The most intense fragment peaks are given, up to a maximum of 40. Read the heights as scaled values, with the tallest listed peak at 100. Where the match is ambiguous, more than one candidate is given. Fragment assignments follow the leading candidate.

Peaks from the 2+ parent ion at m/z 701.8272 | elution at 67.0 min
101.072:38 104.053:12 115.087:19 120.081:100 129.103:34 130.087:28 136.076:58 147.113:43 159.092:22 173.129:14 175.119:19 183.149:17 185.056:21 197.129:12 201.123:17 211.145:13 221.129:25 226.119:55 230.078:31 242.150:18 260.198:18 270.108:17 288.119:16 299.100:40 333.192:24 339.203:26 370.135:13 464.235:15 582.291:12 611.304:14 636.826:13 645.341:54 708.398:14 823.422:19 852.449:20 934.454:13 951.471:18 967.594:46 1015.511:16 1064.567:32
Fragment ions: immonium Q (101.072) | immonium M (104.053) | immonium F (120.081) | y1-H2O (129.103) | y1-NH3 (130.087) | immonium Y (136.076) | y1 (147.113) | immonium W (159.092) | b2 (230.078) | int. LQ (242.150) | b3-H2O (299.100) | y2 (333.192) | b4-H2O (370.135) | y3 (464.235) | y4 (611.304) | y6 (852.449) | y7 (1015.511)
Best match: DNSAYLQFMWK, firm, 99%
Modified residues: none
Chemical formula: C65H91N15O18S
Error: +0.8 ppm
Intensity explained: 51%
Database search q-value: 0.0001
Neutral mass: 1401.640 Da
Order not shown by the fragments: D1-N2, S3-A4, L6-Q7
Probable second peptide in the scan: IPQLQDVSDFLK, charge 2, m/z 701.88; its peaks: b2 (211.145) | y2 (260.198) | b3 (339.203) | y6 (708.398) | y7 (823.422) | y9 (1064.567)

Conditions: Digestion was done with trypsin. Fragmentation technique: HCD.